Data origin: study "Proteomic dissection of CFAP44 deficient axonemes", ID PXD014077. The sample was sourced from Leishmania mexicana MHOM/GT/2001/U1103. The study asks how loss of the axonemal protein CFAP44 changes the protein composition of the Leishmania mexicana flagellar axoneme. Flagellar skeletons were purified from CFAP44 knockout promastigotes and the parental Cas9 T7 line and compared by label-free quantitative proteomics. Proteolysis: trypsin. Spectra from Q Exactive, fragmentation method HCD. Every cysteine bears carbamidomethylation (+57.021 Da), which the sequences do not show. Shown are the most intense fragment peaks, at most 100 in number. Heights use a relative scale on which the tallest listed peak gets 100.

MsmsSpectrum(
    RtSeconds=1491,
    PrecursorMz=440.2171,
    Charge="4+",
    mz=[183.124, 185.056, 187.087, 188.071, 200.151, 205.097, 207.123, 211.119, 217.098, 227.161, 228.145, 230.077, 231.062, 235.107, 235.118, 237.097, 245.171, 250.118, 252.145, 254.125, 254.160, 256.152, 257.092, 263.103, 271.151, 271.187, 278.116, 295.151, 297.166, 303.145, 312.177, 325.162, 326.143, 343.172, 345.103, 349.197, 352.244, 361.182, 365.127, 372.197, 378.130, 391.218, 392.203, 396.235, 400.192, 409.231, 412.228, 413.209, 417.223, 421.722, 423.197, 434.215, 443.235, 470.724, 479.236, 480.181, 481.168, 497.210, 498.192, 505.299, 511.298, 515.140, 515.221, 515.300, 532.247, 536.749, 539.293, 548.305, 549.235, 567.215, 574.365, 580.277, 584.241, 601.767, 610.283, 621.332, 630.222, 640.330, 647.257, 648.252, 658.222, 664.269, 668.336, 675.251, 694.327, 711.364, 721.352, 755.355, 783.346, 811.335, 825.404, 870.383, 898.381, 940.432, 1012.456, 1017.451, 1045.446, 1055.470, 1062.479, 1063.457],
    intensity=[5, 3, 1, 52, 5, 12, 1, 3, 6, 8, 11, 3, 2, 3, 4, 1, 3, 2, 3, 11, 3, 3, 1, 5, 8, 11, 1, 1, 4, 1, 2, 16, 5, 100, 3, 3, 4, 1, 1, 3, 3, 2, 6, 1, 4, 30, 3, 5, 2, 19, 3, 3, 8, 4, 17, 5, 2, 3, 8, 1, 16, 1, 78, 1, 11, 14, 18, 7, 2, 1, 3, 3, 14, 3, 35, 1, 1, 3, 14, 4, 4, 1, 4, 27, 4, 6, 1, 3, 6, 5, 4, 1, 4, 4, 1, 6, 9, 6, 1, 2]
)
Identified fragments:
- b3, 343.172
- y9^2+, 610.283
- y3, 409.231
- y6^2+, 421.722
- b5, 539.293
- y7^2+, 479.236
- a5, 511.298
- b3-H2O, 325.162
- y8^2+, 536.749
- b2, 228.145
- y4-NH3, 548.305
- y5-NH3, 711.364
- y3-NH3, 392.203
- y8-NH3, 1055.470
- int(FD), 263.103
- a2, 200.151
- b3-NH3, 326.143
- y6-NH3^2+, 413.209
- y6-NH3, 825.404
- y7-NH3^2+, 470.724
- y7-NH3, 940.432
- int(PH), 235.118
- b2-NH3, 211.119
- y9-NH3^2+, 601.767
- int(NYR), 434.215
- int(RP), 254.160
- b4-NH3, 423.197
- int(DN), 230.077
- int(FD-CO), 235.107
- int(FDD), 378.130
- int(DDN), 345.103
- y2, 312.177
- y3-H2O, 391.218
- int(NY-CO), 250.118
- int(DD), 231.062
- int(YRP), 417.223
- int(PH-CO), 207.123
- y2-NH3, 295.151
- int(NY), 278.116
- b9-H2O, 1012.456
Assignment: RADPVFDDNYRPHR
Confidence: secure
Elemental formula: C76H112N26O23 | Mass error: -0.0 ppm | Intensity explained: 49% | Bonds covered: 8 of 13 | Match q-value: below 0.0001 | Organism: Leishmania mexicana | Measured neutral mass: 1756.839 Da